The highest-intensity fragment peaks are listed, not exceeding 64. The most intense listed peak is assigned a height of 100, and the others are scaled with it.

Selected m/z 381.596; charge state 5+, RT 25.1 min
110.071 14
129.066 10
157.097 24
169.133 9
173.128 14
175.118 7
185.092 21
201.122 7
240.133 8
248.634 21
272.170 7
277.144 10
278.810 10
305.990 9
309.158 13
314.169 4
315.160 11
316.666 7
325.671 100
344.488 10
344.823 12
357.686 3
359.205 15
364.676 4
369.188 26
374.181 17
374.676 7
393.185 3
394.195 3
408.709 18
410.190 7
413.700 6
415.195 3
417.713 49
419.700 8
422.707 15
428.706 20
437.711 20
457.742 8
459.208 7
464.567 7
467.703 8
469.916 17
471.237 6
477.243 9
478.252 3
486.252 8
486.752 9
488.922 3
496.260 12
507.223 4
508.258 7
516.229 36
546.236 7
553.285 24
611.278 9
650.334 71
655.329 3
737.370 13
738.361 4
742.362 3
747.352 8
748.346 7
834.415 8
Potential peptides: {"AGSLSPHHSPVPSPGHSPR": "99%"}
Modified residues: none
Formula: C82H126N28O25
Share of listed intensity explained: 64%
Taxon: Homo sapiens
Neutral mass: 1902.944 Da
Assignments: 110.071 [H immonium], 129.066 [b2], 157.097 [internal SP-28], 173.128 [internal SL-28], 175.118 [y1], 185.092 [internal SP], 201.122 [internal SL], 248.634 [y4^2+], 272.170 [y2], 277.144 [y5^2+], 278.810 [y8^3+], 316.666 [b7-18^2+], 325.671 [b7^2+], 359.205 [y3], 369.188 [y7^2+], 394.195 [b8^2+], 408.709 [y8-18^2+], 417.713 [y8^2+], 428.706 [b9-18^2+], 437.711 [b9^2+], 459.208 [internal SPHH], 464.567 [y13^3+], 478.252 [y4-18], 496.260 [y4], 553.285 [y5], 650.334 [b7], 655.329 [internal PHHSPV], 737.370 [y7], 834.415 [y8]

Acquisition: Species: Homo sapiens. Fragmentation was carried out by HCD.